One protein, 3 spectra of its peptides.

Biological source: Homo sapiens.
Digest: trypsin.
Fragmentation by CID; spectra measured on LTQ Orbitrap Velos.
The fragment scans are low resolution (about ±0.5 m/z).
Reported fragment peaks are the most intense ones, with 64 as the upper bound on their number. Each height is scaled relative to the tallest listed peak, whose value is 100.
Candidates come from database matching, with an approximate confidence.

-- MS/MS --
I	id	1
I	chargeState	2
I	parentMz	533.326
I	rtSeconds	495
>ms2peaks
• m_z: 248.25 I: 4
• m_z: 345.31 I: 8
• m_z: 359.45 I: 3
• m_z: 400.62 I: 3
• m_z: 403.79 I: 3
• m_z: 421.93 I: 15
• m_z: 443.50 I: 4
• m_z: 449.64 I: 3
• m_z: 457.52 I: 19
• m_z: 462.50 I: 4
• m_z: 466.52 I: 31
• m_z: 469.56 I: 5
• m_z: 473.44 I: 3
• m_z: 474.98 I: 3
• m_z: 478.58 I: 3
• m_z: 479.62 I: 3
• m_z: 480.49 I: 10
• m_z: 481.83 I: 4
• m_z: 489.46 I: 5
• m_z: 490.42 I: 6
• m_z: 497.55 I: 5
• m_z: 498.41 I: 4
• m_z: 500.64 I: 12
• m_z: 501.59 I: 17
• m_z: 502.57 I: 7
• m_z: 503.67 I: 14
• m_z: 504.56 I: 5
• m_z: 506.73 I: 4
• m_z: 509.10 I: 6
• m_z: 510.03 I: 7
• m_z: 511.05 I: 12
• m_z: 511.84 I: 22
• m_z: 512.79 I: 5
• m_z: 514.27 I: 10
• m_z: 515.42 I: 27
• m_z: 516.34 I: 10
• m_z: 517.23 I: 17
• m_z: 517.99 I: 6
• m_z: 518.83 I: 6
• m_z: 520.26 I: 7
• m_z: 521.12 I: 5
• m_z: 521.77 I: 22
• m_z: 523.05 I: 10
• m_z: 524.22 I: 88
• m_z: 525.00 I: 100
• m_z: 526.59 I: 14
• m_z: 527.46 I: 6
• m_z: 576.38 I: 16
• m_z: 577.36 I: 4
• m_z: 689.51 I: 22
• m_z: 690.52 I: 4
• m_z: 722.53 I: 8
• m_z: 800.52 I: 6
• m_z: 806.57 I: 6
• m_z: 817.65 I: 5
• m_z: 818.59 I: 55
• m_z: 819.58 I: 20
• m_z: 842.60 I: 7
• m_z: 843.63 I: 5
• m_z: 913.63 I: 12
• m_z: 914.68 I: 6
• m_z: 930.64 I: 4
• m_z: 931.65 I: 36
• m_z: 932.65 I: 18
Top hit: K[+6.0201]IEISQHAK[+6.0201] [99%]
Peak annotations: 489.46 = y4, 576.38 = y5, 689.51 = y6, 345.31 = y6^2+, 818.59 = y7, 931.65 = y8, 466.52 = y8^2+, 248.25 = b2, 490.42 = b4, 842.60 = b7, 421.93 = b7^2+, 913.63 = b8, 800.52 = y7-H2O, 359.45 = b3-H2O, 473.44 = b4-NH3, 457.52 = b8^2+ or y8-H2O^2+, 524.22 = p-H2O^2+, 690.52 = y6 isotope, 819.58 = y7 isotope, 843.63 = b7 isotope, 932.65 = y8 isotope

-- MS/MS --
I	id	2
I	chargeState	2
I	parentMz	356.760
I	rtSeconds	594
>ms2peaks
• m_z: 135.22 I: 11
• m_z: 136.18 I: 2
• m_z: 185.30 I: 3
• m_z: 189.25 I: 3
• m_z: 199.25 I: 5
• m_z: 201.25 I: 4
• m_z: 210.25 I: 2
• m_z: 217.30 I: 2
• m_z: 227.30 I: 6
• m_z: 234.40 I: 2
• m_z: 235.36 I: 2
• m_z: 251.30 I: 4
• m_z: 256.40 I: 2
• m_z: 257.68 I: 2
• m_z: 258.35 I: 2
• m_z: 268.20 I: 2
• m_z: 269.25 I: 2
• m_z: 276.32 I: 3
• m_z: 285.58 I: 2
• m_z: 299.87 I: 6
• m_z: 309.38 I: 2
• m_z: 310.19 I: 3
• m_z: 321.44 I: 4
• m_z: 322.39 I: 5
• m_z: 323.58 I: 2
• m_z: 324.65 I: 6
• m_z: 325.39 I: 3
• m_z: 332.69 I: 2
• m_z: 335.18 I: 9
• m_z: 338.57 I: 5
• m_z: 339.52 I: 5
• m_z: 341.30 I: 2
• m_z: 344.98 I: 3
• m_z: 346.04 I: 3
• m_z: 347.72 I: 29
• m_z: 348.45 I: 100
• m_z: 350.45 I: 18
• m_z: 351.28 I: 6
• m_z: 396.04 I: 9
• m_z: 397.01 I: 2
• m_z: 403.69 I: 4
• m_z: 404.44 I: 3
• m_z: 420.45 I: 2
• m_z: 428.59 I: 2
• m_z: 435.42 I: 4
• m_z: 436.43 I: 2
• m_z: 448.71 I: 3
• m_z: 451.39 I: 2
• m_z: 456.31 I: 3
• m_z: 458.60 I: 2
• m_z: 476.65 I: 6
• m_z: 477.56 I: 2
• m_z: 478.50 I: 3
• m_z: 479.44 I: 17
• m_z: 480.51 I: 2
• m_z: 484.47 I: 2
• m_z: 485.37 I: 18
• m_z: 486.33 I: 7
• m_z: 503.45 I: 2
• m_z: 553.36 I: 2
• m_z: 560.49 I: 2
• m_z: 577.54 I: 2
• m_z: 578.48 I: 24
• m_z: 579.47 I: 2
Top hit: K[+6.0201]VGIVGK[+6.0201] [95%]
Peak annotations: 210.25 = y2, 479.44 = y5, 578.48 = y6, 503.45 = b5, 135.22 = y1-H2O, 485.37 = b5-H2O, 347.72 = p-H2O^2+, 480.51 = y5 isotope, 579.47 = y6 isotope

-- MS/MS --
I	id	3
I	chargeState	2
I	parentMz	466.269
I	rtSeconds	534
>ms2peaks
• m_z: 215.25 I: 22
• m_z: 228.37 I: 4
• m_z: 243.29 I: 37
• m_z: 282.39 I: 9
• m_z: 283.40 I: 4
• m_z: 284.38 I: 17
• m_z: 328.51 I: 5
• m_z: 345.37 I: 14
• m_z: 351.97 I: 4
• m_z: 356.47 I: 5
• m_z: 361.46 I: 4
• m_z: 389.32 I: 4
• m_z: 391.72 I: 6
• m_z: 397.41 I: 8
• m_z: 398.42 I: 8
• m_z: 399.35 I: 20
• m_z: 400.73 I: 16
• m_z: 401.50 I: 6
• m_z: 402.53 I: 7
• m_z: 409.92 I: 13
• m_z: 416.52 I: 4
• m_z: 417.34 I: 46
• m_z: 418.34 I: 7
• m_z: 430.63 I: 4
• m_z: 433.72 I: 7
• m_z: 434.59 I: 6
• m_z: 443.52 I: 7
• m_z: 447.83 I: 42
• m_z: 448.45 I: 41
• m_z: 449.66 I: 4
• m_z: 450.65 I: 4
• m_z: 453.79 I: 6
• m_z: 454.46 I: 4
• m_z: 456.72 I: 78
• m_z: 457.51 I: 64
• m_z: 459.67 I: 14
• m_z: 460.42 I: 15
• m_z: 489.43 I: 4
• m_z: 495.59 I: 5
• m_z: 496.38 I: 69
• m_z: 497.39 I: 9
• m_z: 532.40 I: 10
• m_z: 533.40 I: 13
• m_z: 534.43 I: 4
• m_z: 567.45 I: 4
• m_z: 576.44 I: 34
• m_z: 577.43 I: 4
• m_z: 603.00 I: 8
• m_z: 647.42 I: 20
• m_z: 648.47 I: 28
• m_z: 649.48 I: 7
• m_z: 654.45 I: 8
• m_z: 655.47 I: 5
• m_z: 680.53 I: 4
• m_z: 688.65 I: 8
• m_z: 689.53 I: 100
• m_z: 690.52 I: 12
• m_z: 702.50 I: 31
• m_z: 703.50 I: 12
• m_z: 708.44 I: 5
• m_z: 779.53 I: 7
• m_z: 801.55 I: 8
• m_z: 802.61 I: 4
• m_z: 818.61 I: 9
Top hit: IEISQHAK[+6.0201] [99%]
Peak annotations: 361.46 = y3, 489.43 = y4, 576.44 = y5, 689.53 = y6, 345.37 = y6^2+, 818.61 = y7, 409.92 = y7^2+, 243.29 = b2, 356.47 = b3, 443.52 = b4, 708.44 = b6, 779.53 = b7, 801.55 = y7-NH3, 215.25 = a2, 577.43 = y5 isotope, 802.61 = y7-NH3 isotope

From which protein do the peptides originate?
Large ribosomal subunit protein eL43 (RPL37A, P61513).

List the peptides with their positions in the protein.
KVGIVGK (7-13), KIEISQHAK (28-36), IEISQHAK (29-36).

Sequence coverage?
Residues covered: 16; residues in the protein: 92; coverage: 17%.